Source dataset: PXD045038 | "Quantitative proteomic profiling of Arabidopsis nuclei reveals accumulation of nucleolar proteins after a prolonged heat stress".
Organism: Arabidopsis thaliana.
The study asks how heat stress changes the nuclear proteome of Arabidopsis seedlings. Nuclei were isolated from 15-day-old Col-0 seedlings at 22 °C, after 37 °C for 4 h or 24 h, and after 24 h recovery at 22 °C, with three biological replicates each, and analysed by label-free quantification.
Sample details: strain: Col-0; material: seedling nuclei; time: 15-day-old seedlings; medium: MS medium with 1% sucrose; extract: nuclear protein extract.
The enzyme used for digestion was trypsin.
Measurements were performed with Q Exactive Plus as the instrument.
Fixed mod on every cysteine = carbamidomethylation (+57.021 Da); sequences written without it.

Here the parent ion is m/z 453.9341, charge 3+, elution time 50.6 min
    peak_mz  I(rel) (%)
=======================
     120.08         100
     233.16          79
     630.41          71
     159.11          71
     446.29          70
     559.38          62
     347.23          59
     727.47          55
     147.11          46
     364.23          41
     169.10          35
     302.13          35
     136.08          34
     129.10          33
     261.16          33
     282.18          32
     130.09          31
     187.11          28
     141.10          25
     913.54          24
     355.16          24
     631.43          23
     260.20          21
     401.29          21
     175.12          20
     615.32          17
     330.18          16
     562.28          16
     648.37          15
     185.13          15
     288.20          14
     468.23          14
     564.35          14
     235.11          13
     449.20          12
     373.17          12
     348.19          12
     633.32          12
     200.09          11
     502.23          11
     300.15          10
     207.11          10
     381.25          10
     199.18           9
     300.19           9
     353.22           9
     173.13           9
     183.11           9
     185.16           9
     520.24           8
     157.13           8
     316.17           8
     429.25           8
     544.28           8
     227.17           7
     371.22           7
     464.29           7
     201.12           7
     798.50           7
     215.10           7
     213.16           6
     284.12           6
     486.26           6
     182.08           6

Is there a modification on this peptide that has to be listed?
Nope.

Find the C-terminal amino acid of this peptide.
Lysine, i.e. K.

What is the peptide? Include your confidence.
IFSVDAPAIVSLK - almost certain

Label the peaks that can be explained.
y1+ 147.11, y2+ 260.20, y3+ 347.23, y4+ 446.29, y5+ 559.38, y6+ 630.41, y7+ 727.47, y7++ 364.23, y8+ 798.50, y9+ 913.54, b2+ 261.16, b3+ 348.19, b5+ 562.28, b6+ 633.32, y1-H2O+ 129.10, y1-NH3+ 130.09, b3-H2O+ 330.18, b4-H2O+ 429.25, b5-H2O+ 544.28, b6-H2O+ 615.32, a2+ 233.16, internal-AP-CO 141.10, internal-AI-CO 157.13, internal-SV-CO 159.11, internal-AP 169.10, internal-SL-CO 173.13, internal-SL-H2O 183.11, internal-AI 185.13, internal-IV-CO 185.16, internal-SV 187.11, internal-SL 201.12, internal-FS-CO 207.11, internal-IV 213.16, internal-VD 215.10, internal-FS 235.11, internal-PAI 282.18, internal-DAP 284.12, internal-SVD 302.13, internal-APAI 353.22, internal-DAPA 355.16, internal-AIVS 371.22, internal-PAIV 381.25, internal-FSVD 449.20, imm(F) 120.08